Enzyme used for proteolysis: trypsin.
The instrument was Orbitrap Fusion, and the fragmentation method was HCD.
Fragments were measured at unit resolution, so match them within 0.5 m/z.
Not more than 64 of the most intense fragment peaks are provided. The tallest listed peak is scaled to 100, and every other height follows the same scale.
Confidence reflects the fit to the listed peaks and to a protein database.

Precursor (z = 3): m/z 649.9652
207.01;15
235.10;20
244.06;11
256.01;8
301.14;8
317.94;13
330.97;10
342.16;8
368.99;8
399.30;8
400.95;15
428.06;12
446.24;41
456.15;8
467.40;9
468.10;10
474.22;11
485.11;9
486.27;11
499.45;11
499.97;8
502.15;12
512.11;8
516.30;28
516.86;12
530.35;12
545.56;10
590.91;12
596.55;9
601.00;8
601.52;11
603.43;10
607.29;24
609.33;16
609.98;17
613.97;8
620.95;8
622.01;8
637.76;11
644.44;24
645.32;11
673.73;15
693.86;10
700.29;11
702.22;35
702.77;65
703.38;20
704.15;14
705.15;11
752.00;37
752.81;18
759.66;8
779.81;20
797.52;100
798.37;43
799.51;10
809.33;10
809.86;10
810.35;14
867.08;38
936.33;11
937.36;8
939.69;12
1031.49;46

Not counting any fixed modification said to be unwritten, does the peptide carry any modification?
No modification to report.

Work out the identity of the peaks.
y5 at 502.15 | y6 at 603.43 | y7 at 700.29 | y8 at 797.52 | y8 2+ at 399.30 | y9 2+ at 468.10 | y10 at 1031.49 | y10 2+ at 516.30 | y11 2+ at 609.33 | y13 2+ at 702.77 | y14 2+ at 752.00 | y15 2+ at 809.33 | y16 2+ at 867.08 | b4 at 330.97 | b5 at 446.24 | y3-NH3 at 301.14 | y12 2+ or b13 2+ at 673.73 | y8 iso1 at 798.37

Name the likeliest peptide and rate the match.
#1 AGSDDVGEWPHPPTPSGNK, firm, 99%

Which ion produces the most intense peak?
Ion: y8. m/z: 797.52. Corresponds to the last 8 residues (PPTPSGNK), charge 1+.

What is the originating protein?
Protein-tyrosine-phosphatase MKP1 (MKP1, Q9C5S1), residues 96 to 114; the same sequence is also encoded elsewhere (other genes: 3).

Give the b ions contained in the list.
b4 and b5.